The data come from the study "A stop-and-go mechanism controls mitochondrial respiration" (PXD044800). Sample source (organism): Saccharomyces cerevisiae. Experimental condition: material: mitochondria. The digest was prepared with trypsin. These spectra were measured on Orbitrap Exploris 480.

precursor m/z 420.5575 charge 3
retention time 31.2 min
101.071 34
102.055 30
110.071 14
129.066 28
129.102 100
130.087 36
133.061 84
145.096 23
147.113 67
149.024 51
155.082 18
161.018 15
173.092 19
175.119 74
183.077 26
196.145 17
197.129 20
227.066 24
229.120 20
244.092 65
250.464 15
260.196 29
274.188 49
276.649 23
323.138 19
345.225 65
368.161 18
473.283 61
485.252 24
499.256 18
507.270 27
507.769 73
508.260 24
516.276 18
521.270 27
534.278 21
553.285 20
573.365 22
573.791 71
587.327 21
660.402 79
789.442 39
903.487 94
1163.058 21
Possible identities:
1. IDQNESK[Carbamidomethyl]QLK 75%
2. something unlisted 25%
Peaks accounted for: 129.102 y1-H2O, 903.487 y7, 660.402 y5, 507.769 y8-NH3(2+), 573.791 y9(2+), 147.113 y1, 789.442 y6, 130.087 y1-NH3, 101.071 immonium Q, 102.055 immonium E, 260.196 y2, 507.270 y8-H2O(2+), 573.365 y4, 229.120 b2, 516.276 y8(2+)